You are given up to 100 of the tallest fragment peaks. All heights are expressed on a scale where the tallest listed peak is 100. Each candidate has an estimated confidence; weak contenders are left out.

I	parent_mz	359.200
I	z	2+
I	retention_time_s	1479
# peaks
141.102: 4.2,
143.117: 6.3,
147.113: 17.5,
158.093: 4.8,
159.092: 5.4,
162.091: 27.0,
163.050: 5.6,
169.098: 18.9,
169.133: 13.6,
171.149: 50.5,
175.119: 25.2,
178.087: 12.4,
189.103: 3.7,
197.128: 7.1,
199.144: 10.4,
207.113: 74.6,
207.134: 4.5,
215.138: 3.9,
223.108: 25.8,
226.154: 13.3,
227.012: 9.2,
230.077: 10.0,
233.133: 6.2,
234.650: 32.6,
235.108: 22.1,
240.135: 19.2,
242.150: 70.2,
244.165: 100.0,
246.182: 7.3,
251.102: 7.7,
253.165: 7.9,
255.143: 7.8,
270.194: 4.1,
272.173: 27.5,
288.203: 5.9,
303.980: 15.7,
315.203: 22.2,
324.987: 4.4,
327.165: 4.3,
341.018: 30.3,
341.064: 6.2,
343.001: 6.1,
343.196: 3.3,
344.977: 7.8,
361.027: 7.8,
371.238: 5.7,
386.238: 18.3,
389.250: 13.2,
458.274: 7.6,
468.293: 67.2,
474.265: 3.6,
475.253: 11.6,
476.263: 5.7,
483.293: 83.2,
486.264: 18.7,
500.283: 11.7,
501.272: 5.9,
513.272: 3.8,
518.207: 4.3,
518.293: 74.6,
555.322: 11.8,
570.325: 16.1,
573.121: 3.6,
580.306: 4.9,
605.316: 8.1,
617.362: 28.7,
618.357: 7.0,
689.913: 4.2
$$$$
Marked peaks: 147.113 y1; 207.113 a2; 226.154 y2-H2O; 235.108 b2; 240.135 APA internal; 242.150 y5++; 244.165 y2; 315.203 y3; 327.165 SAPA internal; 483.293 y5; 570.325 y6
Top hit: FSAPAPK
How sure: fair, 80%
Alternatives: FSPAAPK (speculative, 10%)
Neutral mass: 716.385 Da

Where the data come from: Sample origin: Danio rerio. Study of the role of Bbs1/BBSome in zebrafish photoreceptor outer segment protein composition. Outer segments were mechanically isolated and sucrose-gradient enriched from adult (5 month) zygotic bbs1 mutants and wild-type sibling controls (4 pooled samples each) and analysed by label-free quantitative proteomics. Sample conditions: material: photoreceptor outer segments (retina); genotype: bbs1 knockout; time: adult, 5 months; extract: sucrose gradient enriched outer segments. Digestion: trypsin. Instrument: Q Exactive HF, HCD.